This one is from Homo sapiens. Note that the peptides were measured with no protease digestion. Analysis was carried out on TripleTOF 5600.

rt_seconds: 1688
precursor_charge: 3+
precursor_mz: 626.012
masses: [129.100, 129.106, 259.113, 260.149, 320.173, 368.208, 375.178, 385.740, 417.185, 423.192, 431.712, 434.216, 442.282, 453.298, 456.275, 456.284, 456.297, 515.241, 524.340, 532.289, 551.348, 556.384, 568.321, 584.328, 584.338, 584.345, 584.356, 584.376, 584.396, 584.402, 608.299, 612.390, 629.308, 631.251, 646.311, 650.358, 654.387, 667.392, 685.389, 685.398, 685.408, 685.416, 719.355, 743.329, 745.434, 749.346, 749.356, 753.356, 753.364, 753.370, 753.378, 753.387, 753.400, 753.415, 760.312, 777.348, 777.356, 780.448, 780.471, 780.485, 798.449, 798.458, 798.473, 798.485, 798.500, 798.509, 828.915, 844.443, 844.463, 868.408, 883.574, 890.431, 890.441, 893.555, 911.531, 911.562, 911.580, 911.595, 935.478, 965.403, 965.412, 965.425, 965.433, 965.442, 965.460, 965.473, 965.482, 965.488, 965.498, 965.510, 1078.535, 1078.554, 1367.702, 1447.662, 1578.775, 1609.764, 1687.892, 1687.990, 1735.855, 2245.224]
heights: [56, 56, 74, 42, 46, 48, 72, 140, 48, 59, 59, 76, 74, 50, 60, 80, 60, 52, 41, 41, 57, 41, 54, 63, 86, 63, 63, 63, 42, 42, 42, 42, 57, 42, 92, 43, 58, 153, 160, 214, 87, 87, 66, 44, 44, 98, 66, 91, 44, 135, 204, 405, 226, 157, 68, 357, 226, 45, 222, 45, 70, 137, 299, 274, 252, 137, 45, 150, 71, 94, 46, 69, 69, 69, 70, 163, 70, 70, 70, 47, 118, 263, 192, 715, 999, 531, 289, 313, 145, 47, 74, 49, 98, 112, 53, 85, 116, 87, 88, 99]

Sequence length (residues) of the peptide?
The peptide is 16 residues long.

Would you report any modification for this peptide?
No, there is none to report.

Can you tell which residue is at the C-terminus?
G, that is, glycine.

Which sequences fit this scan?
VDLKQTIIPDYRNMIG (prob. 99%)

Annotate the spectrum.
320.17 y(3), 434.22 y(4), 753.37 y(6), 868.41 y(7), 965.44 y(8), 1078.54 y(9), 456.28 b(4), 584.34 b(5), 685.39 b(6), 798.47 b(7), 911.56 b(8), 1687.89 b(14), 844.44 b(14)²⁺, 417.19 y(4)-NH3, 667.39 b(6)-H2O, 780.47 b(7)-H2O, 893.56 b(8)-H2O, 883.57 a(8)

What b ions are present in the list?
b4, b5, b6, b7, b8 and b14.